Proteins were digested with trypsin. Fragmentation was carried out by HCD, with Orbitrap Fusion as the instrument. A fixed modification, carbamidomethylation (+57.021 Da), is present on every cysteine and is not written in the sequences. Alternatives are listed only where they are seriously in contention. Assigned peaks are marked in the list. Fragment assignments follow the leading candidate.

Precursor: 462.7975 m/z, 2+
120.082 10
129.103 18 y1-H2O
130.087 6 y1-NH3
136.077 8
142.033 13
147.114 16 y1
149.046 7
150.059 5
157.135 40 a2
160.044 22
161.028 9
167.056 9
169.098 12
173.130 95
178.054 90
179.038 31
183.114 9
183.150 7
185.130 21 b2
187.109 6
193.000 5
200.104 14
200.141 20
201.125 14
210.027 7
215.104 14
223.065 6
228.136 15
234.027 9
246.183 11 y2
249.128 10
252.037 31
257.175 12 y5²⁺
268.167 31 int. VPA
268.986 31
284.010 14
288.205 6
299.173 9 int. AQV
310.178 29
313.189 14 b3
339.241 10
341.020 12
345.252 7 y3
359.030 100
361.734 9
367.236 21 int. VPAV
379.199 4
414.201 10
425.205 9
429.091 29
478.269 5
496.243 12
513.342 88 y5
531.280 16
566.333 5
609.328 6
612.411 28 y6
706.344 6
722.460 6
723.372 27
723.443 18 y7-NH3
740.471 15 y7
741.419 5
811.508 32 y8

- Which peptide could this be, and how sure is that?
  IAQVPAVVK - 99%